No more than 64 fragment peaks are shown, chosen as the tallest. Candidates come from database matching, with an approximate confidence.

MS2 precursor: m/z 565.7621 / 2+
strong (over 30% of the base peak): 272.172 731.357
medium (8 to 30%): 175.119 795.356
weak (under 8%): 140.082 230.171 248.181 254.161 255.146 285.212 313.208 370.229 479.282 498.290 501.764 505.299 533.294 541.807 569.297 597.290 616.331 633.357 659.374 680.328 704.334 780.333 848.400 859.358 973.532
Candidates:
- [TMT6plex]-M[Oxidation]GYM[Oxidation]DPR | high
Mods: a TMT 6/10/11-plex tag on the N-terminus, oxidation on M1 and oxidation on M4
Elemental formula: C44[13C]4H76N11[15N]O15S2
Calculated monoisotopic mass: 1129.5099 Da
Matched intensity: 65%
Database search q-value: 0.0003
Assignments:
y2 272.17
b5-CH4SO 795.36
y1 175.12
y2-NH3 255.15
cleaved tag 230.17
a3 569.30
y2-H2O 254.16
b3-CH4SO 533.29
b3 597.29
b5 859.36
b4-CH4SO 680.33
b2-CH4SO 370.23

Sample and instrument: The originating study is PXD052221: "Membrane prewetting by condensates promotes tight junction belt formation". Material from Canis lupus familiaris was analysed. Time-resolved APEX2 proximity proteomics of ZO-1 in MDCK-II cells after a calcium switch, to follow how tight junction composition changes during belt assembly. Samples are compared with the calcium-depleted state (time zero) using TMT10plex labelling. The sample: strain: MDCK-II. Enzyme used for proteolysis: trypsin. Mass spectrometer used: Orbitrap Fusion Lumos.